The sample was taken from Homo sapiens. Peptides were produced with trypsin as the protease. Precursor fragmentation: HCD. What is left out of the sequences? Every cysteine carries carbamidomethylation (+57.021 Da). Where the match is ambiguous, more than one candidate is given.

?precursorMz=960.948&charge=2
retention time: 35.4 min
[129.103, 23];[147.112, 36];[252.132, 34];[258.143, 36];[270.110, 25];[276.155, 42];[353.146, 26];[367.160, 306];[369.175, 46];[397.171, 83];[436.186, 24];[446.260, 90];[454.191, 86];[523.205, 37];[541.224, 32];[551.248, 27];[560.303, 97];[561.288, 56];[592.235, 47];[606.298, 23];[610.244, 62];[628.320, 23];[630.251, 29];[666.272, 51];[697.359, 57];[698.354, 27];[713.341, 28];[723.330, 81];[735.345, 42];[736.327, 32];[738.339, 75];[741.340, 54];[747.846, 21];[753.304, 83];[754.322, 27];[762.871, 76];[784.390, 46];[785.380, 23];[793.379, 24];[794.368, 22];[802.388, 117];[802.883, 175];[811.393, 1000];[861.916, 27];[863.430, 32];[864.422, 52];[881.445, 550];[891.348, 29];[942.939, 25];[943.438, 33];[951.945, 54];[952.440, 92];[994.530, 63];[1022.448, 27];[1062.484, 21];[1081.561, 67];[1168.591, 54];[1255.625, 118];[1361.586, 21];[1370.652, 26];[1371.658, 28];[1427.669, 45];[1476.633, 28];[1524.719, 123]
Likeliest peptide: (-17.03)-QSTPPGDSSSLPSHNGLEK, 99%
Mods: cyclisation to pyroglutamate on the N-terminus
Chemical formula: C80H125N23O32
Calculated monoisotopic mass: 1919.8861 Da
Explained intensity: 82%
Precursor neutral mass: 1919.881 Da
Stretches of unproven order: Q1-S2, G16-L17
Fragment ions:
[129.103, 23] "y1-H2O";[147.112, 36] "y1";[252.132, 34] "internal-PPG";[258.143, 36] "y2-H2O";[270.110, 25] "internal-PGD";[276.155, 42] "y2";[353.146, 26] "none";[367.160, 306] "internal-PPGD";[369.175, 46] "a4";[397.171, 83] "b4";[436.186, 24] "none";[446.260, 90] "y4";[454.191, 86] "internal-PPGDS";[523.205, 37] "none";[541.224, 32] "internal-PPGDSS";[551.248, 27] "b6";[560.303, 97] "y5";[561.288, 56] "none";[592.235, 47] "none";[606.298, 23] "internal-PSHNGL";[610.244, 62] "none";[628.320, 23] "y12²⁺";[630.251, 29] "none";[666.272, 51] "b7";[697.359, 57] "y6";[698.354, 27] "none";[713.341, 28] "none";[723.330, 81] "none";[735.345, 42] "none";[736.327, 32] "none";[738.339, 75] "none";[741.340, 54] "none";[747.846, 21] "none";[753.304, 83] "b8";[754.322, 27] "none";[762.871, 76] "y15²⁺";[784.390, 46] "y7";[785.380, 23] "none";[793.379, 24] "none";[794.368, 22] "none";[802.388, 117] "y16-H2O²⁺";[802.883, 175] "y16-NH3²⁺";[811.393, 1000] "y16²⁺";[861.916, 27] "y17²⁺";[863.430, 32] "y8-H2O";[864.422, 52] "y8-NH3";[881.445, 550] "y8";[891.348, 29] "none";[942.939, 25] "none";[943.438, 33] "none";[951.945, 54] "p-H2O²⁺";[952.440, 92] "p-NH3²⁺";[994.530, 63] "y9";[1022.448, 27] "b11-H2O";[1062.484, 21] "none";[1081.561, 67] "y10";[1168.591, 54] "y11";[1255.625, 118] "y12";[1361.586, 21] "b14";[1370.652, 26] "y13";[1371.658, 28] "y13+i";[1427.669, 45] "y14";[1476.633, 28] "none";[1524.719, 123] "y15"